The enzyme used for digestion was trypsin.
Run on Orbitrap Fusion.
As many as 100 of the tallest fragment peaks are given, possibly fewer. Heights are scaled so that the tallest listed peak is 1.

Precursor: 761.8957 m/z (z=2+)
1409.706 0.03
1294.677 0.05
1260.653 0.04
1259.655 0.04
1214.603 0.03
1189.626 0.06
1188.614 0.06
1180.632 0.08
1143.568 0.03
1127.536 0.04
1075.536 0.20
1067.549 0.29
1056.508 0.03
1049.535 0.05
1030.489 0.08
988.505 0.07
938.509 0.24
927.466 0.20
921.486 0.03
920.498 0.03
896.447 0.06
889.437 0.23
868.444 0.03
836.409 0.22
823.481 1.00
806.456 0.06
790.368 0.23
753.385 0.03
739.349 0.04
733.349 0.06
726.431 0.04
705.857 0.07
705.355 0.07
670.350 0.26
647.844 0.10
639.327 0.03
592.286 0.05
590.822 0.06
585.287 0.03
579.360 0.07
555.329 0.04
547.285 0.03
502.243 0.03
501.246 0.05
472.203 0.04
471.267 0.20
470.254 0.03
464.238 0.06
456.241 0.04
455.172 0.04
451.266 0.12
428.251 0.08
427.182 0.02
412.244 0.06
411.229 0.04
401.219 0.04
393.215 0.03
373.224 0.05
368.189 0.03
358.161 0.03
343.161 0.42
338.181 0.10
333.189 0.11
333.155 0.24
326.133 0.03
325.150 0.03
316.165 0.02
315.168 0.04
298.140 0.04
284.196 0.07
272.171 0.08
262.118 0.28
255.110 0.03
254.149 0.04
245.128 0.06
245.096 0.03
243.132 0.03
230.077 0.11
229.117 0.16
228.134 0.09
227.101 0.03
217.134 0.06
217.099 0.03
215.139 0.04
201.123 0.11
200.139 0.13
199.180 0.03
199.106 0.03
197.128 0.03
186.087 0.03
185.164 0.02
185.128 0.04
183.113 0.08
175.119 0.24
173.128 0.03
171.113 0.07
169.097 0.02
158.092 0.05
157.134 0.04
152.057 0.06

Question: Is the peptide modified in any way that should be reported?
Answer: No, none to report.

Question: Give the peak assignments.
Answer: 158.092 = y1-NH3, 175.119 = y1, 200.139 = int. NL-CO, 201.123 = a2, 215.139 = int. LE-CO, 217.134 = int. PF-CO, 228.134 = int. NL, 229.117 = b2, 230.077 = int. DN, 243.132 = int. LE, 245.128 = int. PF, 315.168 = a3, 325.150 = b3-H2O, 326.133 = b3-NH3, 338.181 = y2, 343.161 = b3, 358.161 = int. LED, 373.224 = int. PFK, 412.244 = y6^2, 428.251 = a4, 451.266 = y3, 456.241 = b4, 472.203 = int. DNLE, 579.360 = y4, 585.287 = b5, 590.822 = y9^2, 639.327 = y10-NH3^2, 647.844 = y10^2, 705.355 = y11^2, 705.857 = y11^2 isotope, 726.431 = y5, 753.385 = p-NH3^2, 806.456 = y6-NH3, 823.481 = y6, 920.498 = y7-H2O, 921.486 = y7-NH3, 938.509 = y7, 1049.535 = y8-H2O, 1067.549 = y8, 1180.632 = y9, 1294.677 = y10, 1409.706 = y11

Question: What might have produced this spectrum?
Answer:
1. LDNLEDPFKLYR | 0.99
Apparently also in the isolation window: DRLGIDPEKYNVNGGSIAIGHPFGMTGAR (4+, m/z 761.38): 592.286 = y6, 670.350 = b6, 836.409 = y8, 896.447 = b8, 1030.489 = y10, 1143.568 = y11, 1214.603 = y12